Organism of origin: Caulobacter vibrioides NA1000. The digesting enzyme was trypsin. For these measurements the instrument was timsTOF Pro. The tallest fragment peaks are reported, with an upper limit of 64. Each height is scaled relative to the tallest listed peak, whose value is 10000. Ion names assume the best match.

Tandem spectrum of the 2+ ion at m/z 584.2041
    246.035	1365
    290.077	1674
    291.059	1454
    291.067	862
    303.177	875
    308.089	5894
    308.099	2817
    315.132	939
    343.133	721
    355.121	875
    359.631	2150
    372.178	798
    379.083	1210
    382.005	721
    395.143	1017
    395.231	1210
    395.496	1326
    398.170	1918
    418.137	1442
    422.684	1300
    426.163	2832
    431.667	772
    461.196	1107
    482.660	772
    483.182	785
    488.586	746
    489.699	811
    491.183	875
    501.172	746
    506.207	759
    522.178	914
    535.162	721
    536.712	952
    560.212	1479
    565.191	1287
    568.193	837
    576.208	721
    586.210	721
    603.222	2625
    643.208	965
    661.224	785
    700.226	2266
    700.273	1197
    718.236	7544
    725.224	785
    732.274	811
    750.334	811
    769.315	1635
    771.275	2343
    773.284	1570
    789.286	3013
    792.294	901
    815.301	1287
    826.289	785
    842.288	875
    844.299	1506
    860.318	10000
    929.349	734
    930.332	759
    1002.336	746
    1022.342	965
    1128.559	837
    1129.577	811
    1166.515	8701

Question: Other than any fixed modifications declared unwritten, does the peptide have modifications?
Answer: Yes, namely carbamidomethylation on C6 and carbamidomethylation on C10.

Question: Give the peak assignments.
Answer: {"y2 +C(+57.02)E": 308.089, "y5 +DAA": 565.191, "y6 +C(+57.02)": 725.224, "b6": 603.222, "b7 +D": 718.236, "b8 +A": 789.286, "b9 +A": 860.318, "y2-H2O": 290.077, "b4-NH3": 355.121, "b5-NH3": 426.163, "b7-H2O": 700.226, "b8-H2O": 771.275, "b10-H2O": 1002.336, "int(GDAA)": 315.132, "int(DAAC(+57.02))": 418.137}

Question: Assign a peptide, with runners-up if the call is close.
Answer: QGDAAC(+57.02)DAAC(+57.02)E
Estimated probability: 99%
Also possible: none in contention

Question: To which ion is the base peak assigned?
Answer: What appears at m/z 860.318 is b9, namely the first 9 residues (QGDAACDAA), charge 1+.

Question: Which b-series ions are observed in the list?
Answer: b6, b7, b8 and b9.

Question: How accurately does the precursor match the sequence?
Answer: The deviation from the calculated m/z of 584.2057 is -2.7 ppm.

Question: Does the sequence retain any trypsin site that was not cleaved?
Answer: None present.